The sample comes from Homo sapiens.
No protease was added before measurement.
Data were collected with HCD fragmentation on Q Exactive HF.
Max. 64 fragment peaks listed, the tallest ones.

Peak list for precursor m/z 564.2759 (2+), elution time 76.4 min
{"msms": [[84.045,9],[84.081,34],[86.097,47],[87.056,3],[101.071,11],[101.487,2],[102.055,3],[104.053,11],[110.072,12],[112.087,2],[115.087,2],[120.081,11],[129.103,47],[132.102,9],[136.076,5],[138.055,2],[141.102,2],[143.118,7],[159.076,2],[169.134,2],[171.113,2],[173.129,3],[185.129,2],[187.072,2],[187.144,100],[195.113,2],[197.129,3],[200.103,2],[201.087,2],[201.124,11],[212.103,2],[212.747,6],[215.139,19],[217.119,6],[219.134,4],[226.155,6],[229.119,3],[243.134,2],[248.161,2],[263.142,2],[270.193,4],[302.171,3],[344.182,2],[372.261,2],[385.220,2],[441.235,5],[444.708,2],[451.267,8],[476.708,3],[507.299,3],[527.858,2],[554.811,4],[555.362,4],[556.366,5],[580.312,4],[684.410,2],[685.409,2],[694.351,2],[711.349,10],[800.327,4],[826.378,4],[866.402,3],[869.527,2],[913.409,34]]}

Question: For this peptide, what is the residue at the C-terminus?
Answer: Leucine or isoleucine [L/I].

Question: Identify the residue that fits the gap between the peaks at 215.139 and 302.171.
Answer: Difference 87.032, in line with serine (S) (residue mass 87.032).

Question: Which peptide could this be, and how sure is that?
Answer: TLSDMEYRL - 99%

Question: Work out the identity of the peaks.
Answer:
| m/z | ion |
|---|---|
| 132.10 | y1 |
| 451.27 | y3 |
| 580.31 | y4 |
| 711.35 | y5 |
| 826.38 | y6 |
| 913.41 | y7 |
| 215.14 | b2 |
| 302.17 | b3 |
| 270.19 | y2-H2O |
| 197.13 | b2-H2O |
| 187.14 | a2 |
| 173.13 | internal LS-CO |
| 201.12 | internal LS |
| 84.05 | E-H2O immonium |
| 86.10 | L/I immonium |
| 102.06 | E immonium |
| 104.05 | M immonium |
| 112.09 | R-NH3 immonium |
| 136.08 | Y immonium |

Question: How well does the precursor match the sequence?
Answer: The m/z should be 564.2737 in theory, so the error is +3.9 ppm.

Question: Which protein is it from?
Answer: Protein POF1B (POF1B, Q8WVV4), residues 411 to 419.

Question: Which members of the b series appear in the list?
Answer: b2 and b3.